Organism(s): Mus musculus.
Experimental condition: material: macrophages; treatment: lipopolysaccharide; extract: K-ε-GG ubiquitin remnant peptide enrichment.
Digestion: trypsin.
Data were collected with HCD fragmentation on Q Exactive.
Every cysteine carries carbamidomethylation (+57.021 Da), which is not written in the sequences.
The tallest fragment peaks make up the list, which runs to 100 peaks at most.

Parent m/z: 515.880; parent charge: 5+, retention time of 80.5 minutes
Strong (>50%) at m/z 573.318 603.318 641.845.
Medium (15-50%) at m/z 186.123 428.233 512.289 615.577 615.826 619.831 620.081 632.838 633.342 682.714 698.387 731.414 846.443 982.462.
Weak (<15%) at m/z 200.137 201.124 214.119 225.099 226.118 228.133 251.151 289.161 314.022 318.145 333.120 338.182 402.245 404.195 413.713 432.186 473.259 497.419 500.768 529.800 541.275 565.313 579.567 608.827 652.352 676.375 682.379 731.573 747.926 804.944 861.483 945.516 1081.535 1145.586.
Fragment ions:
y2 289.161
y3 402.245
y5 603.318
y6 731.414
y7 846.443
y8 945.516
y8 2+ 473.259
y9 2+ 529.800
y10 2+ 573.318
y11 2+ 641.845
y11 3+ 428.233
y12 2+ 698.387
y13 2+ 747.926
y14 2+ 804.944
y15 2+ 861.483
y18 3+ 682.379
b2 318.145
b3 432.186
b9 1081.535
b9 2+ 541.275
y11-H2O 2+ 632.838
a3 404.195
internal NV-CO 186.123
internal LN-CO 200.137
internal SL 201.124
internal NV 214.119
internal HS 225.099
internal LN 228.133
internal LH 251.151
internal W[Dioxidation]N 333.120
internal LHS 338.182
y11-H2O 2+ iso1 633.342
y18 3+ iso1 682.714
Hits:
- VW[Dioxidation]NVHSVLNVLHSLVDKSNINR (prob. 85%)
- anything else (prob. 15%)
PTMs: dioxidation on W2
Elemental formula: C113H183N35O34
Monoisotopic mass: 2574.3667 Da
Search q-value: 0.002
Order not shown by the fragments: V1-W2, H5-V7, S18-N19, N21-R22